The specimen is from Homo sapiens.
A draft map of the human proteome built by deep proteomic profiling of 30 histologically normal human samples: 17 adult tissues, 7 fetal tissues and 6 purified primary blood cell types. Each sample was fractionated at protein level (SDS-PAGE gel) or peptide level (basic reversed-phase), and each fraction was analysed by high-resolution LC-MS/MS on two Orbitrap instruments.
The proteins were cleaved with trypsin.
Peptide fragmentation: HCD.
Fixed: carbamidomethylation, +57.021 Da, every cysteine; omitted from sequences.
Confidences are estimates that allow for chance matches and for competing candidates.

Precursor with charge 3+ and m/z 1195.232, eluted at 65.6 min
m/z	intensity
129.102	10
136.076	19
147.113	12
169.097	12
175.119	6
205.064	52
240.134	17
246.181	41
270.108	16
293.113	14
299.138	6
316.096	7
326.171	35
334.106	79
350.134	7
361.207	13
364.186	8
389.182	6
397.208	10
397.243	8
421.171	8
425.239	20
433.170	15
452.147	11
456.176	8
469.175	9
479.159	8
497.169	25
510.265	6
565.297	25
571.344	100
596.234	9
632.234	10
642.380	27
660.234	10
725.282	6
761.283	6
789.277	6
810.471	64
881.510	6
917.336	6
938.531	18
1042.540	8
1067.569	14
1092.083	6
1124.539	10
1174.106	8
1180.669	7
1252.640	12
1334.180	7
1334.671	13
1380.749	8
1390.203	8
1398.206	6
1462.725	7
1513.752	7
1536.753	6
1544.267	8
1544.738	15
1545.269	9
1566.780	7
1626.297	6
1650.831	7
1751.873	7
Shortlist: {"M[Oxidation]GEYYEQYSAYVFVRDADAEIEGAPAAPLDVK": 0.90}
Modifications: oxidation on M1
Intensity explained: 86%
Cleavages seen: 21 of 31
From protein: Myomesin-1 (MYOM1, P52179)
Organism: Homo sapiens
Neutral mass: 3582.674 Da
Order not shown by the fragments: M1-G2, S9-Y11, F13-D16, A17-D18, A19-E20, P25-A26, P28-L29
Fragment assignments: {"147.113": "y(1) +K", "246.181": "y(2) +V", "361.207": "y(3) +D", "571.344": "y(5) +PL", "642.380": "y(6) +A", "810.471": "y(8) +PA", "881.510": "y(9) +A", "938.531": "y(10) +G", "1067.569": "y(11) +E", "1180.669": "y(12) +I", "1380.749": "y(14) +AE", "1566.780": "y(16) +AD", "1042.540": "y(20)++", "1092.083": "y(21)++ +V", "1252.640": "y(24)++ +SAY", "1334.180": "y(25)++ +Y", "1398.206": "y(26)++ +Q", "1462.725": "y(27)++ +E", "1544.267": "y(28)++ +Y", "205.064": "b(2) +M[Oxidation]G", "334.106": "b(3) +E", "497.169": "b(4) +Y", "660.234": "b(5) +Y", "789.277": "b(6) +E", "917.336": "b(7) +Q", "129.102": "y(1)-H2O", "270.108": "b(3)-CH4SO", "316.096": "b(3)-H2O", "433.170": "b(4)-CH4SO", "479.159": "b(4)-H2O", "596.234": "b(5)-CH4SO", "725.282": "b(6)-CH4SO", "469.175": "a(4)", "632.234": "a(5)", "761.283": "a(6)", "169.097": "internal AP", "240.134": "internal APA", "293.113": "internal EY", "326.171": "internal PLD", "350.134": "internal GEY", "397.208": "internal APLD", "421.171": "internal YEQ", "425.239": "internal PLDV", "456.176": "internal EYY", "565.297": "internal PAAPLD", "136.076": "immonium Y", "1334.671": "y(25)++ iso1"}